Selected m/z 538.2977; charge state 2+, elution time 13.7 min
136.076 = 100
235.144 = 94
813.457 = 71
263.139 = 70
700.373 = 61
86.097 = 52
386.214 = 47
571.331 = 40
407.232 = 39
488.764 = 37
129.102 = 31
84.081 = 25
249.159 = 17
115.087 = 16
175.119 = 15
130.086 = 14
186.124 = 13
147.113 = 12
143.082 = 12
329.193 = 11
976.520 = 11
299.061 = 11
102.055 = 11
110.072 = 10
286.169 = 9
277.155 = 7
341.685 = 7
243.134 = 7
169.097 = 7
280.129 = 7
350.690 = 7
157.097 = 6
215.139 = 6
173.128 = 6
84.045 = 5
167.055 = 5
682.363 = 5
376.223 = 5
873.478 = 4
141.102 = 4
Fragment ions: y_1 = 175.119 | y_3 = 329.193 | y_4 = 386.214 | y_5 = 571.331 | y_5^2 = 286.169 | y_6 = 700.373 | y_6^2 = 350.690 | y_7 = 813.457 | y_7^2 = 407.232 | y_8 = 976.520 | y_8^2 = 488.764 | b_2 = 263.139 | b_3 = 376.223 | y_6-18 = 682.363 | y_6-18^2 = 341.685 | a_2 = 235.144 | internal IE-28 = 215.139 | internal IE = 243.134 | internal YI-28 = 249.159 | internal YI = 277.155 | E-18 immonium = 84.045 | L/I immonium = 86.097 | E immonium = 102.055 | Y immonium = 136.076
Assignment: VYIEK(+57.02)GPGR (90%)
Mods: carbamidomethylation on K5; Formula: C48H78N14O14; Theoretical neutral mass: 1074.5822 Da; Precursor mass error: -1.3 ppm; Intensity explained: 80%; Backbone bonds with an ion: 7 of 8; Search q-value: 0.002; Source protein: 3-oxoacyl-[acyl-carrier-protein] synthase 2 (Cthe_0932, A3DDY7); Location: 120-128; Organism: Acetivibrio thermocellus; Precursor neutral mass: 1074.581 Da; Order taken from the database: P7-G8

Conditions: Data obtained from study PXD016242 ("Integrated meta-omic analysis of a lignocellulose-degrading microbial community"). Recorded for this sample: organism: SEM1b microbial consortium (Ruminiclostridium thermocellum, Coprothermobacter proteolyticus, Methanothermobacter thermautotrophicus and others); material: cells from culture; medium: spruce cellulose medium; time: 23 h. The peptides result from digestion with trypsin. Data were collected with HCD fragmentation on Q Exactive.